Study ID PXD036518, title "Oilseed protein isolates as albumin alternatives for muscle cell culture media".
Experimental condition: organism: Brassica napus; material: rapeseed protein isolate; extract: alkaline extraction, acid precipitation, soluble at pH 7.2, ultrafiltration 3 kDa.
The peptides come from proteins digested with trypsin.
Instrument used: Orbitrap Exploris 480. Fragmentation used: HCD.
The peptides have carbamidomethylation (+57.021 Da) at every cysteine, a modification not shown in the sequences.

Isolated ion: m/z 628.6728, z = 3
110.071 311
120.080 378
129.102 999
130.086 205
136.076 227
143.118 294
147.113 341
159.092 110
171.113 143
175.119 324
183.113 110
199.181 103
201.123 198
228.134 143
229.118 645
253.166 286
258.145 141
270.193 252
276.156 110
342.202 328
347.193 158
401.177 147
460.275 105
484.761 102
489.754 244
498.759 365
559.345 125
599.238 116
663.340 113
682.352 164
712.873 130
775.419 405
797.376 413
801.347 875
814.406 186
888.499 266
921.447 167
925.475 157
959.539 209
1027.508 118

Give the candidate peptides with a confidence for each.
  LRPGEEDKALSEVIAEK (prob. 0.99)

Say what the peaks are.
129.10 → y1-18
229.12 → internal EV
797.38 → b7
775.42 → y7
498.76 → b9^2
147.11 → y1
342.20 → internal EVI
175.12 → b3-18^2
253.17 → b2-17
888.50 → y8
270.19 → b2
489.75 → b9-18^2
959.54 → y9
130.09 → y1-17
201.12 → internal LS
682.35 → b6
347.19 → y3
925.48 → b8
258.15 → y2-18
712.87 → b13^2
559.35 → y5
663.34 → b12^2
183.11 → internal LS-18
276.16 → y2
460.28 → y4

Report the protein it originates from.
Low-temperature-induced 65 kDa protein (HID58_009440, A0ABQ8DSM5, Brassica napus), residues 549 to 565; it is shared, with other genes numbering 5.

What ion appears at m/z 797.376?
The peak at m/z 797.376 comes from b7, that is, the first 7 residues (LRPGEED), charge 1+.